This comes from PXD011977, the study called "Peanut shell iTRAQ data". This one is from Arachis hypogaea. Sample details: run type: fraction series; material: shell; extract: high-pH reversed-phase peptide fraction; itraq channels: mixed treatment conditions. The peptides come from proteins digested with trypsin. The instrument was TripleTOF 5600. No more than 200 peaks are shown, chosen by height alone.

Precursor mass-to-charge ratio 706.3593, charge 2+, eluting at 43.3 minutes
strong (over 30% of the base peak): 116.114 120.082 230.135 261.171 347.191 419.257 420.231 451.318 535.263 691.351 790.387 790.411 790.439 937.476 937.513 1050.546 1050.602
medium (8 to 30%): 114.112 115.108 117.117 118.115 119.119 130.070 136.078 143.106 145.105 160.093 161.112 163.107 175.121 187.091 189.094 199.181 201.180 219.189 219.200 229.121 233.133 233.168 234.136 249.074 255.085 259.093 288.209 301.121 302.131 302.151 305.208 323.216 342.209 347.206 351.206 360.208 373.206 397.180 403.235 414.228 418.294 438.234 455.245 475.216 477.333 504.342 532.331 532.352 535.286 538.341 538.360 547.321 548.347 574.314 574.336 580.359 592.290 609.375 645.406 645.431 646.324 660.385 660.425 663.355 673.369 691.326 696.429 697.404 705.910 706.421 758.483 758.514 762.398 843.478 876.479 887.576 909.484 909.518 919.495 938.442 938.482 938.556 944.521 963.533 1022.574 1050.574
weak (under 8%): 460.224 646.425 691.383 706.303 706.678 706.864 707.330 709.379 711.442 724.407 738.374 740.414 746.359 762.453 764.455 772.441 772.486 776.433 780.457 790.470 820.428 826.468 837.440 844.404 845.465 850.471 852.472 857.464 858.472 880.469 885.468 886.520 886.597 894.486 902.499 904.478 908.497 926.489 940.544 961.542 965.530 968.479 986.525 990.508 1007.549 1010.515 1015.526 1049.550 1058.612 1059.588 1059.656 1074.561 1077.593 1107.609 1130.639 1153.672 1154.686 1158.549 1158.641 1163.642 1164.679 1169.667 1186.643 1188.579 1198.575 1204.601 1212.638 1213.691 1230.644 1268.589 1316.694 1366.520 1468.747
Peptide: (+304.21)-DN(+0.98)GVVFLIDD, probability 99%
Elemental formula: C56[13C]7H98N13[15N]O22; Calculated monoisotopic mass: 1410.7185 Da; Mass error: -10.3 ppm; Cleavages seen: 8 of 9; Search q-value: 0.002; Precursor neutral mass: 1410.704 Da; Residues the ladder does not order: none
Matched peaks: 249.074 = y2 +DD | 820.428 = y7 | 420.231 = b1 +(+304.21)-D | 535.263 = b2 +N(+0.98) | 592.290 = b3 +G | 691.351 = b4 +V | 790.439 = b5 +V | 937.476 = b6 +F | 1050.574 = b7 +L | 1163.642 = b8 +I | 919.495 = b6-18 | 663.355 = a4 | 1022.574 = a7 | 305.208 = intact tag | 114.112 = tag reporter | 115.108 = tag reporter | 116.114 = tag reporter | 117.117 = tag reporter | 118.115 = tag reporter | 119.119 = tag reporter | 938.482 = b6 isotope